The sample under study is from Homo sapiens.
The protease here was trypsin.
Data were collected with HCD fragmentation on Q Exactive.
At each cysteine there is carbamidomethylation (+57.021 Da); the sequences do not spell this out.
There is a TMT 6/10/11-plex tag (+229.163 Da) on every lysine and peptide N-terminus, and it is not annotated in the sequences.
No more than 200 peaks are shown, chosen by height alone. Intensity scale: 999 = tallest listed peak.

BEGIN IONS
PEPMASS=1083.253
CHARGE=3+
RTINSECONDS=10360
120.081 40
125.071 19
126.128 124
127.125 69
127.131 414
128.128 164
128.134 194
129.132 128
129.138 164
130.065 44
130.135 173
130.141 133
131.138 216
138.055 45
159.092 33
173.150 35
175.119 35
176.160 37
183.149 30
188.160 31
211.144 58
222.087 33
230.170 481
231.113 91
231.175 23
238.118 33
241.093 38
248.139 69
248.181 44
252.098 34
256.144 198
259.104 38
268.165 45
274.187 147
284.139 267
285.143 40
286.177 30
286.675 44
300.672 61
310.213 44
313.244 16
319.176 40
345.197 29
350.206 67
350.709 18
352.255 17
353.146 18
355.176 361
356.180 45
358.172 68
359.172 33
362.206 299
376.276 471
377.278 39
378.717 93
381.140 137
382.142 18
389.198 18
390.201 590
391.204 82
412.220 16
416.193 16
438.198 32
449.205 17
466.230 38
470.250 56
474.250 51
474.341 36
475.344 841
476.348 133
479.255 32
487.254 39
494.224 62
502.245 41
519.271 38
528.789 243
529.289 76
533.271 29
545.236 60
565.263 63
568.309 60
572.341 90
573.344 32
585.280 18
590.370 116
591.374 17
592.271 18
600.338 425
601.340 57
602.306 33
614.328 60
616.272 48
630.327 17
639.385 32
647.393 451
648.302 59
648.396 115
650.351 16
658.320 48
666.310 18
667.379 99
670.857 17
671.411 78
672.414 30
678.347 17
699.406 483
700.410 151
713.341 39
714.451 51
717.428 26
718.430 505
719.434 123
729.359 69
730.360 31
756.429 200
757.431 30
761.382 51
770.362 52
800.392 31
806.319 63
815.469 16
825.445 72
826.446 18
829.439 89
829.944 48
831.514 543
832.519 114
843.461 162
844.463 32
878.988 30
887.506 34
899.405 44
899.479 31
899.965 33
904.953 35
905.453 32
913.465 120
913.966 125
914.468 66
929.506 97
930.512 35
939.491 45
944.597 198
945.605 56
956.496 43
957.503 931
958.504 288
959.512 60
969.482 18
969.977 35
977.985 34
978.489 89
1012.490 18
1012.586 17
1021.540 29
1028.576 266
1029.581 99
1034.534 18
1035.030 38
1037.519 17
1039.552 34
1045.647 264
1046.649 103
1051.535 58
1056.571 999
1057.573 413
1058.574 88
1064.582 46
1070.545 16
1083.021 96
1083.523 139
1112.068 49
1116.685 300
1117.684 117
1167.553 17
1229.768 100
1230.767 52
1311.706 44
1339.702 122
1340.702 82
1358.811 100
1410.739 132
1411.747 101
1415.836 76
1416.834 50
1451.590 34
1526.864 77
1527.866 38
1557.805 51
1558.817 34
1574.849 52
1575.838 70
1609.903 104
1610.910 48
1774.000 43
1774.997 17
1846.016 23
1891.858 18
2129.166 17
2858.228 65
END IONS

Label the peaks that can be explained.
m/z 376.276: y1 +K
m/z 475.344: y2 +V
m/z 590.370: y3 +D
m/z 647.393: y4 +G
m/z 718.430: y5 +A
m/z 831.514: y6 +L
m/z 944.597: y7 +I
m/z 1045.647: y8 +T
m/z 1116.685: y9 +A
m/z 1229.768: y10 +I
m/z 1358.811: y11 +E
m/z 1415.836: y12 +G
m/z 390.201: b1 +C
m/z 487.254: b2 +P
m/z 600.338: b3 +L
m/z 699.406: b4 +V
m/z 756.429: b5 +G
m/z 843.461: b6 +S
m/z 957.503: b7 +N
m/z 1056.571: b8 +V
m/z 1339.702: b10 +PW
m/z 1410.739: b11 +A
m/z 1557.805: b12 +F
m/z 1526.864: y13-17
m/z 1774.000: y15-64
m/z 825.445: b6-18
m/z 939.491: b7-18
m/z 1039.552: b8-17
m/z 362.206: a1
m/z 572.341: a3
m/z 671.411: a4
m/z 815.469: a6
m/z 929.506: a7
m/z 1028.576: a8
m/z 1311.706: a10
m/z 183.149: internal-PL-28
m/z 211.144: internal-PL
m/z 241.093: internal-GSN-18
m/z 256.144: internal-PW-28
m/z 259.104: internal-GSN
m/z 268.165: internal-IAT-18
m/z 284.139: internal-PW
m/z 286.177: internal-IAT
m/z 310.213: internal-PLV
m/z 355.176: internal-PWA
m/z 358.172: internal-VGSN
m/z 502.245: internal-PWAF
m/z 568.309: internal-PLVGSN
m/z 120.081: imm(F)
m/z 159.092: imm(W)
m/z 230.170: intact tag
m/z 126.128: tag reporter
m/z 127.125: tag reporter
m/z 127.131: tag reporter
m/z 128.128: tag reporter
m/z 128.134: tag reporter
m/z 129.132: tag reporter
m/z 129.138: tag reporter
m/z 130.135: tag reporter
m/z 130.141: tag reporter
m/z 131.138: tag reporter
m/z 231.175: intact tag iso1
m/z 285.143: internal-PW iso1
m/z 356.180: internal-PWA iso1
m/z 359.172: internal-VGSN iso1
m/z 377.278: y1 iso1
m/z 391.204: b1 iso1
m/z 476.348: y2 iso1
m/z 573.344: a3 iso1
m/z 591.374: y3 iso1
m/z 601.340: b3 iso1
m/z 648.396: y4 iso1
m/z 672.414: a4 iso1
m/z 700.410: b4 iso1
m/z 719.434: y5 iso1
m/z 757.431: b5 iso1
m/z 826.446: b6-18 iso1
m/z 832.519: y6 iso1
m/z 844.463: b6 iso1
m/z 930.512: a7 iso1
m/z 945.605: y7 iso1
m/z 958.504: b7 iso1
m/z 959.512: b7 iso2
m/z 1029.581: a8 iso1
m/z 1046.649: y8 iso1
m/z 1057.573: b8 iso1
m/z 1058.574: b8 iso2
m/z 1117.684: y9 iso1
m/z 1230.767: y10 iso1
m/z 1340.702: b10 iso1
m/z 1411.747: b11 iso1
m/z 1416.834: y12 iso1
m/z 1527.866: y13-17 iso1
m/z 1558.817: b12 iso1
m/z 1774.997: y15-64 iso1

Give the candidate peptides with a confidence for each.
CPLVGSNVPWAFM[+15.9949]QGEIATILAGDVK [highly likely]